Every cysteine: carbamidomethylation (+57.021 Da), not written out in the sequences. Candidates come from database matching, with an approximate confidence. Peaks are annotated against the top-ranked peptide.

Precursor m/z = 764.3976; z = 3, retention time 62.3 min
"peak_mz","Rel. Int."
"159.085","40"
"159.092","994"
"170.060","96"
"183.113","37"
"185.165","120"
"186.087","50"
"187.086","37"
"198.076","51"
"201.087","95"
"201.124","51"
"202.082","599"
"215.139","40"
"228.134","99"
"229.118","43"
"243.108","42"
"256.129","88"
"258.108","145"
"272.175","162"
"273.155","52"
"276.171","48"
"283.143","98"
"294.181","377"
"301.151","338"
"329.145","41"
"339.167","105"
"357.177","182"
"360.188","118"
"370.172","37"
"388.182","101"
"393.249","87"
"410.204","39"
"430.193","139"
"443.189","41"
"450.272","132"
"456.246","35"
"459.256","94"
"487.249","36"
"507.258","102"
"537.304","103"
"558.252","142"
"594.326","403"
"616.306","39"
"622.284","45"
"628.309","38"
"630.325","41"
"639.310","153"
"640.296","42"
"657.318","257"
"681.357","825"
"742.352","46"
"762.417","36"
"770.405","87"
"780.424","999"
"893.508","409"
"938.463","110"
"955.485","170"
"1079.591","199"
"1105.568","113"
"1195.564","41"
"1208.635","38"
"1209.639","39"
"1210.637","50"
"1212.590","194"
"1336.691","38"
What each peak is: 294.181: y2+, 393.249: y3+, 450.272: y4+, 537.304: y5+, 594.326: y6+, 681.357: y7+, 780.424: y8+, 893.508: y9+, 1079.591: y10+, 1208.635: y11+, 1336.691: y13+, 202.082: b2+, 301.151: b3+, 430.193: b4+, 558.252: b5+, 657.318: b6+, 770.405: b7+, 955.485: b9+, 1212.590: b12+, 276.171: y2-H2O+, 762.417: y8-H2O+, 283.143: b3-H2O+, 639.310: b6-H2O+, 640.296: b6-NH3+, 938.463: b9-NH3+, 1195.564: b12-NH3+, 273.155: a3+, 186.087: internal NA, 201.087: internal AE, 201.124: internal VE-CO, 228.134: internal QV, 229.118: internal VE, 243.108: internal NAG, 258.108: internal EQ, 329.145: internal AGAE, 339.167: internal VEQ-H2O, 357.177: internal VEQ, 456.246: internal VEQV, 159.092: Imm-W, 1209.639: y11+ M+1, 1210.637: y11+ M+2
Best candidate: SNVEQVLNAGAEWIVSGSGVFK (99%)
Mods: none
Monoisotopic mass: 2290.1594 Da
Backbone bonds with an ion: 17 of 21
Protein match: Ribulose-phosphate 3-epimerase (rpe, B5Y7I5)
Protein positions: 181-202
Protein's organism: Coprothermobacter proteolyticus

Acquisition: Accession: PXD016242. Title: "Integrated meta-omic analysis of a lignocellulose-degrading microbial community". Protease: trypsin. These are HCD spectra acquired on Q Exactive.